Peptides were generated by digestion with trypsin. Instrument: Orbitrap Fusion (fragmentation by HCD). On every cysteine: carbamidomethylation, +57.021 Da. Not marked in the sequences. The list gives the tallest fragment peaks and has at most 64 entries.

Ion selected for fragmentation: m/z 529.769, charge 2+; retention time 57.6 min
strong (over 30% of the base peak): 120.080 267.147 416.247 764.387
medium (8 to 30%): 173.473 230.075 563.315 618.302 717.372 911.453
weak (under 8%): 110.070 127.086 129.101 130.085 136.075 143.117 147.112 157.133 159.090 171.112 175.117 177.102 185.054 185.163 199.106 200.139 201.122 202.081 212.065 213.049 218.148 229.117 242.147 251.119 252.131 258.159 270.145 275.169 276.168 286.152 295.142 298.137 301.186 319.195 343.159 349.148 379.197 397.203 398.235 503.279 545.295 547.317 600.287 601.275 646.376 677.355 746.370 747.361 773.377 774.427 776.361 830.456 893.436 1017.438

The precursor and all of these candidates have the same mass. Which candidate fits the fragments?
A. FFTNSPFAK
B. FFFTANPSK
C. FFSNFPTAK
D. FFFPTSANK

C, which is FFSNFPTAK.

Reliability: confident
Interpreted peaks: 120.080 (Imm-F); 129.101 (y1-H2O); 130.085 (y1-NH3); 147.112 (y1); 171.112 (PT-CO internal); 199.106 (PT internal); 200.139 (y2-H2O); 201.122 (y2-NH3); 202.081 (SN internal); 218.148 (y2); 267.147 (a2); 295.142 (b2); 301.186 (y3-H2O); 319.195 (y3); 349.148 (FSN internal); 398.235 (y4-H2O); 416.247 (y4); 563.315 (y5); 677.355 (y6); 746.370 (y7-H2O); 747.361 (y7-NH3); 764.387 (y7); 893.436 (y8-H2O); 911.453 (y8)
Probably co-isolated: DNLVDDLQK (2+, m/z 530.27): 230.075 (b2); 275.169 (y2); 343.159 (b3); 503.279 (y4); 618.302 (y5); 717.372 (y6); 830.456 (y7)